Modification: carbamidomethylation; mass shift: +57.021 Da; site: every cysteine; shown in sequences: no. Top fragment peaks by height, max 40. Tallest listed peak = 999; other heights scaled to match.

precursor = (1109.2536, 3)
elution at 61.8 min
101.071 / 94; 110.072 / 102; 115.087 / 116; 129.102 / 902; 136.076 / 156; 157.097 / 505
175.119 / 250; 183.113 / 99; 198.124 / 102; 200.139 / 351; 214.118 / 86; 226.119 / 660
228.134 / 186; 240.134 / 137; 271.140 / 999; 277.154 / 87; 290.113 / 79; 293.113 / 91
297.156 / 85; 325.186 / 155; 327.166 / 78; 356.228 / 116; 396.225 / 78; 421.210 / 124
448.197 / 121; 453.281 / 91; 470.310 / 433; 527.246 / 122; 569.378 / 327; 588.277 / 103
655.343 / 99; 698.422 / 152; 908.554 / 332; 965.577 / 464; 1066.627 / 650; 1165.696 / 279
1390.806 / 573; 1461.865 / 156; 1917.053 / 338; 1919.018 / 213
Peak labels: 101.071 immonium Q, 129.102 a2, 136.076 immonium Y, 157.097 b2, 175.119 y1, 198.124 int. PQ-CO, 200.139 int. NI-CO, 214.118 int. VN, 226.119 int. PQ, 228.134 int. NI, 271.140 b3, 277.154 int. YI, 293.113 int. YE, 297.156 int. APQ, 325.186 int. PQV, 327.166 int. PQT, 356.228 y3-NH3, 396.225 int. APQV, 421.210 int. YEK, 453.281 y4-NH3, 470.310 y4, 527.246 int. PQTEA, 569.378 y5, 698.422 y6, 908.554 y8, 965.577 y9, 1066.627 y10, 1165.696 y11, 1390.806 y13, 1917.053 y18
Match: GVNIGGAGSYIYEKPQTEAPQVTGPIEVPVVR 90%
Formula: C149H237N39O47
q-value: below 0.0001
Protein match: Cysteine-rich protein 2 (Crip2, Q9DCT8)
Organism: Mus musculus
Neutral mass: 3324.739 Da
Order not fixed by the main ion series: G1-V2, I4-K14, P15-A19, P20-Q21, P25-I26, P29-V31

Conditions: The origin of the sample is Mus musculus. Hippocampi homogenised in 25 mM ammonium bicarbonate, digested in-solution with trypsin, and analysed by label-free LC-MS/MS on a Q Exactive. Sample conditions: strain: C57BL/6J; material: hippocampus; time: 7 days after status epilepticus induction. Digest: trypsin. Instrument = Q Exactive.